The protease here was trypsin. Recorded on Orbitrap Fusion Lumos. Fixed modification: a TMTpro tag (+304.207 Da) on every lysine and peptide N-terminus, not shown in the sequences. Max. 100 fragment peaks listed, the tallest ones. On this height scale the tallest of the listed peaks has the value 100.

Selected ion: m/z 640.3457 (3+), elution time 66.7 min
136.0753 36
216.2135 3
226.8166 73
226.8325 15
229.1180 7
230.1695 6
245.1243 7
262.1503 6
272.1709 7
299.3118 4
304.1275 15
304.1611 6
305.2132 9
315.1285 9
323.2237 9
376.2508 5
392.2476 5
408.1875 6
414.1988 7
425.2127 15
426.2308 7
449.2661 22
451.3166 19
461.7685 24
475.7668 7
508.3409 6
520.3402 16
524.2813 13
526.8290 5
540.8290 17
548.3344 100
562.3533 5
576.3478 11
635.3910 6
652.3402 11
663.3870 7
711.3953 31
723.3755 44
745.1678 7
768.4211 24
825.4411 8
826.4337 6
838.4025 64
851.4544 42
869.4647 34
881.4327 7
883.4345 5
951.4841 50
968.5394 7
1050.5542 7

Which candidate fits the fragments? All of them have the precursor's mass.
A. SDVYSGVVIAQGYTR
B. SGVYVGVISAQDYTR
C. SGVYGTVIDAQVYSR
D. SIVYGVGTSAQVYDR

C (SGVYGTVIDAQVYSR).

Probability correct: 0.99
Ions assigned: imm Y 136.08, internal ID 229.12, y2-17 245.12, y2 262.15, whole tag 305.21, internal DAQ 315.13, b1 392.25, y3-17 408.19, internal DAQV 414.20, y3 425.21, b2 449.27, a3 520.34, y4 524.28, b3 548.33, y5 652.34, b4 711.40, y6 723.38, b5 768.42, y7 838.40, b6-18 851.45, b6 869.46, y8 951.48, b7 968.54, y9 1050.55